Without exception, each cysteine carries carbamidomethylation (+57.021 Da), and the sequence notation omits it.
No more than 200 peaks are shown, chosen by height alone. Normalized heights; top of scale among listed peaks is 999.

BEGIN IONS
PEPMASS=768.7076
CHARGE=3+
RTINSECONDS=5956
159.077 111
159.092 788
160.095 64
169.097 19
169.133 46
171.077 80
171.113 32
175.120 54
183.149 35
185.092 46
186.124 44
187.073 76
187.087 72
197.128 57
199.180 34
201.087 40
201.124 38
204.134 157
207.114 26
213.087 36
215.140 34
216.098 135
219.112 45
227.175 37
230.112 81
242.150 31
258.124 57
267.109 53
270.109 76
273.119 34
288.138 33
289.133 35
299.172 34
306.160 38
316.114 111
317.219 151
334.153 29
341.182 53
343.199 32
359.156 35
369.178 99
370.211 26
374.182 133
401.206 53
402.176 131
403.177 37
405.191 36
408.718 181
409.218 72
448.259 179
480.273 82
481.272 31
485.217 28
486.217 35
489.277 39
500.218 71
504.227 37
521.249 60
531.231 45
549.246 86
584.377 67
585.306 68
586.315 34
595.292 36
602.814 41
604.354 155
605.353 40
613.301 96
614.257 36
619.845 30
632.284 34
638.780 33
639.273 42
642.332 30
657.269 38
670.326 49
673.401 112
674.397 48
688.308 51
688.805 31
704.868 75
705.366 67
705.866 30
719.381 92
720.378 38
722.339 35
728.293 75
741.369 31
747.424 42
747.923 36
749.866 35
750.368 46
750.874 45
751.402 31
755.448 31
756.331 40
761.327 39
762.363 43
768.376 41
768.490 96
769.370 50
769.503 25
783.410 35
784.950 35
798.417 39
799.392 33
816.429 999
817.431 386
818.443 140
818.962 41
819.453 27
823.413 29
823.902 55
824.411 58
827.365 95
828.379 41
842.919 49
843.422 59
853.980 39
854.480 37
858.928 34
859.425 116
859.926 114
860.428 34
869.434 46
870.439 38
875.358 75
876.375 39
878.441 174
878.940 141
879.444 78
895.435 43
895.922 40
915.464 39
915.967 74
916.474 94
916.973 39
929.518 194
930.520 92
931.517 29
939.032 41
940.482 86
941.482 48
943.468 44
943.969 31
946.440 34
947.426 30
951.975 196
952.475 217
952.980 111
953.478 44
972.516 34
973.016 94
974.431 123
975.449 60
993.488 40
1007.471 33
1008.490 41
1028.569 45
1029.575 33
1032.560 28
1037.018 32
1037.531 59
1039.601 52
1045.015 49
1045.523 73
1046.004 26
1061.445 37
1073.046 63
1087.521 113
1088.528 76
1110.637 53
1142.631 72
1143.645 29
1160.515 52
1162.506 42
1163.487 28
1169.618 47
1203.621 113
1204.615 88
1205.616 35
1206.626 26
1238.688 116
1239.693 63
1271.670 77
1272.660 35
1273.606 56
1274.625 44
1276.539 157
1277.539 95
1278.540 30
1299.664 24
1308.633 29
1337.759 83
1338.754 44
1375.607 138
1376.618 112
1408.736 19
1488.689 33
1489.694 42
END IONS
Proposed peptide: SGAWFAFEHENVLPDGVMLGK
Est. probability: 0.99
Elemental formula: C106H154N26O30S | Theoretical neutral mass: 2303.1045 Da | Mass error: -1.5 ppm | Matched intensity: 53% | Backbone bonds with an ion: 15 of 20 | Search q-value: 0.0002 | Residues whose order the peaks leave open: S1-A3, F7-E8, G16-V17, G20-K21
Peak annotations: 159.092 W immonium; 160.095 W immonium iso1; 171.113 int LG; 185.092 int PD-CO; 186.124 y2-H2O; 204.134 y2; 213.087 int PD; 216.098 b3; 219.112 int FA; 258.124 int AW; 267.109 int EH; 270.109 int PDG; 288.138 int GVM; 306.160 int WF-CO; 317.219 y3; 334.153 int WF; 369.178 int PDGV; 374.182 a4; 402.176 b4; 403.177 b4 iso1; 405.191 int AWF; 408.718 y8^2; 409.218 y8^2 iso1; 448.259 y4; 485.217 int AFEH; 500.218 int PDGVM; 521.249 a5; 531.231 b5-H2O; 549.246 b5; 604.354 y6; 605.353 y6 iso1; 613.301 int PDGVML; 688.308 b12^2; 688.805 b12^2 iso1; 704.868 y13^2; 705.366 y13^2 iso1; 705.866 y13^2 iso2; 719.381 y7; 720.378 y7 iso1; 798.417 y8-H2O; 816.429 y8; 817.431 y8 iso1; 842.919 y15^2; 843.422 y15^2 iso1; 869.434 y16-H2O^2; 878.441 y16^2; 878.940 y16^2 iso1; 879.444 y16^2 iso2; 929.518 y9; 930.520 y9 iso1; 931.517 y9 iso2; 943.468 y17-NH3^2; 943.969 y17-NH3^2 iso1; 951.975 y17^2; 952.475 y17^2 iso1; 952.980 y17^2 iso2; 953.478 y17^2 iso3; 1045.015 y18^2; 1045.523 y18^2 iso1; 1142.631 y11; 1162.506 b10; 1271.670 y12; 1276.539 b11; 1277.539 b11 iso1; 1278.540 b11 iso2; 1375.607 b12; 1376.618 b12 iso1; 1408.736 y13; 1488.689 b13; 1489.694 b13 iso1

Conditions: Origin (species): Methylocystis hydrogenophila. Experimental condition: strain: SC2; material: cells. enzyme=trypsin. For these measurements the instrument was Q Exactive.